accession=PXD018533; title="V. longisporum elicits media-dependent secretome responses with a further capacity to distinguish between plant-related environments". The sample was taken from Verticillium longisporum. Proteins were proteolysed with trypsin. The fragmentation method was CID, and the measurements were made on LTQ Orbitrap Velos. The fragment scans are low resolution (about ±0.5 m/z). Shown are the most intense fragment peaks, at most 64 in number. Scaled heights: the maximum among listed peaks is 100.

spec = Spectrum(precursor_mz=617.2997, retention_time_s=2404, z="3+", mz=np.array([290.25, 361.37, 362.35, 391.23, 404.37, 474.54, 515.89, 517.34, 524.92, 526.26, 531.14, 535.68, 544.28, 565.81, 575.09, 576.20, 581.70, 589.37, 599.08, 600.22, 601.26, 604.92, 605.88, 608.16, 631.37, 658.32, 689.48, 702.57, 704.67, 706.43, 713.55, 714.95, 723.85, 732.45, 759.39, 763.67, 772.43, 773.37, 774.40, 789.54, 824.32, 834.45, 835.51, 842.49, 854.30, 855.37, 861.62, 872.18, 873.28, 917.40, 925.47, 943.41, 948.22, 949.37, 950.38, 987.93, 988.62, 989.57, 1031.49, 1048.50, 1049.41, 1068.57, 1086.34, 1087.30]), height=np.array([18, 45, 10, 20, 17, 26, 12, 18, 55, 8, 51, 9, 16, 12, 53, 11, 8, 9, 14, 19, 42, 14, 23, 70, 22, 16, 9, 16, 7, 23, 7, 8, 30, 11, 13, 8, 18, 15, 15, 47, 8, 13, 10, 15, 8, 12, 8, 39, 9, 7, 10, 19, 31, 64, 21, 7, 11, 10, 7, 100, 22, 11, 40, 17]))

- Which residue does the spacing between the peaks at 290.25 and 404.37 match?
  The spacing of 114.12 matches asparagine (N), whose residue mass is 114.04.

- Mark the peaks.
  y11++ at 608.16, b10++ at 575.09, b9++ at 531.14, y7+ at 789.54, b11-H2O++ at 601.26, b13++ at 723.85, y5+ at 631.37, y4+ at 517.34, y2+ at 290.25, y3+ at 404.37, b12-H2O++ at 658.32, y10++ at 544.28, b10-H2O++ at 565.81, b13-H2O++ at 714.95, y13-H2O++ at 704.67, y13++ at 713.55

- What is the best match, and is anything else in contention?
  M[Oxidation]YNPLQQGLSANINDR (0.99)

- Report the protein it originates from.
  beta-glucosidase (BGL1, A0A0F6Q0S8), residues 211 to 226; number of other genes with the same peptide: 3.

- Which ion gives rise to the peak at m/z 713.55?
  What appears at m/z 713.55 is y13++, namely the last 13 residues (PLQQGLSANINDR), charge 2+.